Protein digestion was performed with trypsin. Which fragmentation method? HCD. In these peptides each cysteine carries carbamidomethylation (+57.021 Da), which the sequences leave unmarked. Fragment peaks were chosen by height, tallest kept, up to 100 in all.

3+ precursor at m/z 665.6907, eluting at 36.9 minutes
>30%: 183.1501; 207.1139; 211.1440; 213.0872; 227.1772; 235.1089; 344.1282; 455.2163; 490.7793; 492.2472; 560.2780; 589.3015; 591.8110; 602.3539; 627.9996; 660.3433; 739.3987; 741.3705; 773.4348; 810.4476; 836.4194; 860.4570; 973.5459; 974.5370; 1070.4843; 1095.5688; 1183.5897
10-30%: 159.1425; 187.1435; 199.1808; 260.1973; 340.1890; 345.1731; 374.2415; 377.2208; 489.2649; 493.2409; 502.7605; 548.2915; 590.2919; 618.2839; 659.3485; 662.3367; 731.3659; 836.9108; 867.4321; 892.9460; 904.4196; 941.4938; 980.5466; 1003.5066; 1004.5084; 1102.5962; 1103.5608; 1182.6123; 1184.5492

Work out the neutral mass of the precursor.
(m/z − 1.00728) × 3 = 1994.050 Da.

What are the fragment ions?
* 377.22 = y3 +MVK
* 492.25 = y4 +D
* 589.30 = y5 +P
* 660.34 = y6 +A
* 773.43 = y7 +L
* 860.46 = y8 +S
* 973.55 = y9 +L
* 836.42 = y14++
* 892.95 = y15++ +L
* 941.49 = y16++ +P
* 628.00 = y16+++
* 211.14 = b2 +LP
* 731.37 = b6
* 1004.51 = b8-H2O
* 502.76 = b8-H2O++
* 659.35 = b11-H2O++
* 183.15 = a2
* 340.19 = internal PLE
* 344.13 = internal PDM
* 455.22 = internal PLED

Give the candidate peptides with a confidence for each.
LPLEDYYKLSLAPDMVK
Reliability: 99%